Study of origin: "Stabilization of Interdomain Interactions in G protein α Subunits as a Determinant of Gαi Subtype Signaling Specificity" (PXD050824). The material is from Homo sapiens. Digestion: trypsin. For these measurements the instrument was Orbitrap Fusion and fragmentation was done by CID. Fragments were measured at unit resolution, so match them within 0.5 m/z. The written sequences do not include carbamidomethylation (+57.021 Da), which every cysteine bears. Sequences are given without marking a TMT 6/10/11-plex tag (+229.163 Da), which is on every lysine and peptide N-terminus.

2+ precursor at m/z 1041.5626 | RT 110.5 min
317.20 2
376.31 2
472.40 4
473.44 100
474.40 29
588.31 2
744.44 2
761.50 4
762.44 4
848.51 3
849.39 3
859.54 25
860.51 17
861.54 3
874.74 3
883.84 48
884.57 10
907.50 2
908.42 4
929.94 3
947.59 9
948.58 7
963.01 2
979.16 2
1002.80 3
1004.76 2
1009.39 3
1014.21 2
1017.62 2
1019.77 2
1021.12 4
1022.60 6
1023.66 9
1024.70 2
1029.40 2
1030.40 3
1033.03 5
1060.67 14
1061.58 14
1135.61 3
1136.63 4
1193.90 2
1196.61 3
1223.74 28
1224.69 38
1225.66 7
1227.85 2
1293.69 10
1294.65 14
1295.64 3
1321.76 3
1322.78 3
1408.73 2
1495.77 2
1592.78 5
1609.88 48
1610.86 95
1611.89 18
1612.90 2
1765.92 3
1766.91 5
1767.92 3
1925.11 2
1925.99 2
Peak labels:
ion	m/z
y1 +K	376.31
y2 +P	473.44
y3 +D	588.31
y5 +SS	762.44
y6 +P	859.54
y7 +Y	1022.60
y8 +L	1135.61
y10 +SV	1321.76
y14	1765.92
y14^2	883.84
b1 +S	317.20
b5	761.50
b6 +S	848.51
b7 +V	947.59
b8 +L	1060.67
b9 +Y	1223.74
b13	1609.88
y2 iso1	474.40
y6 iso1	860.51
Putative IDs:
#1 SPPSYSVLYPSSDPK | confident
Modified residues: only the fixed ones
Chemical formula: C90[13C]8H150N18[15N]2O29
Mass error: +1.0 ppm
Bonds covered: 10 of 14
Source protein: Synaptopodin (SYNPO, Q8N3V7)
Residues: 580-594
Organism: Homo sapiens
Order not fixed by the main ion series: P2-Y5